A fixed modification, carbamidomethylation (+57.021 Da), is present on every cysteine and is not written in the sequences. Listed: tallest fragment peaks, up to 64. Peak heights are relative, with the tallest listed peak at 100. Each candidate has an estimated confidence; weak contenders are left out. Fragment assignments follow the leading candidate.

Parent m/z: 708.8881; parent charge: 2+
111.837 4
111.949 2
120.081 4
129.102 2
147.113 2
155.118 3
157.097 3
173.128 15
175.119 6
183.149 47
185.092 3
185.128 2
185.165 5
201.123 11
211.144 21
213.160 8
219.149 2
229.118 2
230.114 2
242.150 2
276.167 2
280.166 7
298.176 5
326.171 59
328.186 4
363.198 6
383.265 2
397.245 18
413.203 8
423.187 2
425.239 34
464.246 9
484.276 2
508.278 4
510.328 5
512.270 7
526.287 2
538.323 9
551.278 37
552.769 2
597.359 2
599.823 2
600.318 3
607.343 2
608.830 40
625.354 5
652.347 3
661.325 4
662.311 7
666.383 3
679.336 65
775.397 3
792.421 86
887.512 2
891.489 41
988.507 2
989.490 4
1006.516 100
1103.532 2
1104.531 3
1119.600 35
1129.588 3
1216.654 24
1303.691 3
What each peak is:
- 175.119: y1 +R
- 276.167: y2 +T
- 363.198: y3 +S
- 464.246: y4 +T
- 551.278: y5 +S
- 679.336: y6 +Q
- 792.421: y7 +I
- 891.489: y8 +V
- 1006.516: y9 +D
- 1119.600: y10 +L
- 1216.654: y11 +P
- 608.830: y11(2+)
- 1303.691: y12 +S
- 652.347: y12(2+)
- 201.123: b2 +LS
- 298.176: b3 +P
- 526.287: b5 +LD
- 625.354: b6 +V
- 661.325: y6-H2O
- 662.311: y6-NH3
- 775.397: y7-NH3
- 988.507: y9-H2O
- 989.490: y9-NH3
- 599.823: y11-H2O(2+)
- 600.318: y11-NH3(2+)
- 280.166: b3-H2O
- 508.278: b5-H2O
- 607.343: b6-H2O
- 173.128: a2
- 597.359: a6
- 157.097: int. SP-CO
- 183.149: int. PL-CO
- 185.092: int. SP
- 185.165: int. VI-CO
- 211.144: int. PL
- 213.160: int. VI
- 229.118: int. LD
- 242.150: int. IQ
- 326.171: int. PLD
- 328.186: int. LDV
- 413.203: int. SPLD
- 425.239: int. PLDV
- 538.323: int. PLDVI
- 666.383: int. PLDVIQ
Interpretation: LSPLDVIQSTSTR
Reliability: secure, 99%
PTMs: none
Molecular formula: C60H105N17O22
Mass error: -0.3 ppm
Intensity explained: 91%
Bond coverage: 12 of 12
Protein match: AsnC family transcriptional regulator (GQ588_09330, A0A857DJD6)
Residues: 126-138
Measured neutral mass: 1415.762 Da
Residues whose order the peaks leave open: none

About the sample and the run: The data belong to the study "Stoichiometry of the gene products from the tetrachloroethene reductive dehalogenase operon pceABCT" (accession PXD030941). This one is from Dehalobacter restrictus. Proteolysis: trypsin. Recorded with HCD fragmentation (instrument: Orbitrap Exploris 480).